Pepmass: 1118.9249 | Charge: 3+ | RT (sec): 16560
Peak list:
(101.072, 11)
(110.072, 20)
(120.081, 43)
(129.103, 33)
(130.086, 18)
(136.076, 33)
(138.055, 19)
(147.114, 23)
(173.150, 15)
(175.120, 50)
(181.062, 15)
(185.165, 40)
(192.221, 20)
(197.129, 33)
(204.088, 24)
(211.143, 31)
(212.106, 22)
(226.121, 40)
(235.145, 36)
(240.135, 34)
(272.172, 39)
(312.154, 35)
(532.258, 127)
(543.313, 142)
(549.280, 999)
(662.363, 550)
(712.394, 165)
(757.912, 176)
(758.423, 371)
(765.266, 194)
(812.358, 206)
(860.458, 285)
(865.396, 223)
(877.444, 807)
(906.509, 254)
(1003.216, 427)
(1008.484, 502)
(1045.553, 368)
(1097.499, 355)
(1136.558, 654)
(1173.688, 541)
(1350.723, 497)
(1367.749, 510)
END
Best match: VLPVILHGDASVAGQGVVYETLQMSQLPNYR
Certainty: weak, 60%
Peaks accounted for: [(175.120, "y_1"), (549.280, "y_4"), (662.363, "y_5"), (877.444, "y_7"), (1008.484, "y_8"), (1136.558, "y_9"), (757.912, "b_16(2+)"), (532.258, "y_4-NH3"), (185.165, "a_2"), (197.129, "internal PV"), (211.143, "internal LP"), (101.072, "immonium Q"), (110.072, "immonium H"), (136.076, "immonium Y")]

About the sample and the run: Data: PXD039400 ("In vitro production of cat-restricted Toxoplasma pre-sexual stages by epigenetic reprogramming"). The study covers Homo sapiens and Toxoplasma gondii RH. Conditions of this sample: strain: RH AP2XII-1 mAID / AP2XI-2 mAID; material: infected human foreskin fibroblast cells; genotype: AP2XII-1 and AP2XI-2 conditional double knockdown (auxin-inducible degron); treatment: indole-3-acetic acid (AP2 depletion); time: 48 h; medium: DMEM with 10% fetal bovine serum. For digestion, trypsin was used. Data were collected on Q Exactive HF.